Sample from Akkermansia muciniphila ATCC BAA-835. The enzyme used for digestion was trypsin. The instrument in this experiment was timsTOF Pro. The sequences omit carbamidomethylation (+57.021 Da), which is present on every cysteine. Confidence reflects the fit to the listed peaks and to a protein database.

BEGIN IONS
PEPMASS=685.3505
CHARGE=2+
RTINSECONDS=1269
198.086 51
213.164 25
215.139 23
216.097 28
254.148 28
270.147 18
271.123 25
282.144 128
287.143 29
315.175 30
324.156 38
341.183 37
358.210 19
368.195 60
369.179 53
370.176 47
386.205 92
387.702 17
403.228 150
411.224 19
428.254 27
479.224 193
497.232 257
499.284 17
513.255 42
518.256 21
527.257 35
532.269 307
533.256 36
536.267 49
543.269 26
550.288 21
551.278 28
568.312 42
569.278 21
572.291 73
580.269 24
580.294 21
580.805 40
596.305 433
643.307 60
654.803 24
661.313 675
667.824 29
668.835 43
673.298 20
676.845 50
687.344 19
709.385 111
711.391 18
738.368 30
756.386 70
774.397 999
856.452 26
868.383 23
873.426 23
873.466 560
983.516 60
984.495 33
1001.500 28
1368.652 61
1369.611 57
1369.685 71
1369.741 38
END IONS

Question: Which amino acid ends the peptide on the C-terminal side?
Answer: Arginine, written R.

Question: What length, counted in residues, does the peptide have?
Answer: Its length is 12 residues.

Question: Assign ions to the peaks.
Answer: y3 (403.228), y4 (532.269), y5 (661.313), y6 (774.397), y6++ (387.702), y7 (873.466), y10++ (580.294), b3 (282.144), b4 (369.179), b5 (497.232), b6 (596.305), b7 (709.385), y3-NH3 (386.205), y5-H2O (643.307), y6-H2O (756.386), y8-H2O (983.516), y8-NH3 (984.495), y9-NH3++ (536.267), b5-H2O (479.224), a3 (254.148), a4 (341.183), precursor (1369.685), internal-SQ-H2O (198.086), internal-SQ (216.097)

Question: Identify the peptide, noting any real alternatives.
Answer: (pyro)-QVASQVLEEVER
Est. probability: 0.99